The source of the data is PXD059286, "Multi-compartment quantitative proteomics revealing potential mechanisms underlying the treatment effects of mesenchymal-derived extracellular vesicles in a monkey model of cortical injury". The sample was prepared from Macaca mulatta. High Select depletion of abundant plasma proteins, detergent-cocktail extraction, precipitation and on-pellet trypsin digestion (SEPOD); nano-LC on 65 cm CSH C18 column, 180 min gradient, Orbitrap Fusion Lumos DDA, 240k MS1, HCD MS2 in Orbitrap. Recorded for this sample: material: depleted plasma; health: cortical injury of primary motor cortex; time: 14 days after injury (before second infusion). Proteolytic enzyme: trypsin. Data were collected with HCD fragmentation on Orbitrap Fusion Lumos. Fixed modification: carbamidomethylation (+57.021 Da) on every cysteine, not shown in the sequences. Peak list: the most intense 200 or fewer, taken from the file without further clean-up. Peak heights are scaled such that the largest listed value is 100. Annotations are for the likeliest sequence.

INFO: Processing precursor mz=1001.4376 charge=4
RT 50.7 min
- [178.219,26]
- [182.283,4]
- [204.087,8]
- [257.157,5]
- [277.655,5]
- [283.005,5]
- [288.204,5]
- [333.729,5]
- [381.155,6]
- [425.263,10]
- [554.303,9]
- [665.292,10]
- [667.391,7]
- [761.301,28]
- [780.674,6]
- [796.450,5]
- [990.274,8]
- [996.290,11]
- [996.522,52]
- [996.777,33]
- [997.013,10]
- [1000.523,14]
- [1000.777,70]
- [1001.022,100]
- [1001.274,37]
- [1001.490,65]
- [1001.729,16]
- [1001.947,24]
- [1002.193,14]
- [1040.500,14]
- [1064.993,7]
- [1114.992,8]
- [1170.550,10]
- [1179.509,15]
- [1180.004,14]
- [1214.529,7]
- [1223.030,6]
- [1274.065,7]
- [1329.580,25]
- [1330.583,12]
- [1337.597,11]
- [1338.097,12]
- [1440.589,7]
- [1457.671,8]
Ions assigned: y4++ = 277.655, y2 = 288.204, b6++ = 381.155, y3 = 425.263, y4 = 554.303, y10++ = 665.292, y5 = 667.391, b6 = 761.301, y8 = 1040.500, b21++ = 1114.992, b22++ = 1179.509, b22++ iso1 = 1180.004, b23-NH3++ = 1214.529, b23++ = 1223.030, y10 = 1329.580, y10 iso1 = 1330.583, b25++ = 1337.597, b25++ iso1 = 1338.097, y11-NH3 = 1440.589
Assignment: SRECNNPPPSGGGRTCIGETTESTQCEDEELEHLR
How sure: probable
Chemical formula: C157H252N52O65S3
Calculated mass: 4001.7174 Da
Precursor mass error: +1.0 ppm
Intensity explained: 28%
Backbone bonds with an ion: 10 of 34
Residues whose order the peaks leave open: S1-N6, P7-T21, T24-Q25, C26-E27, D28-E30, L34-R35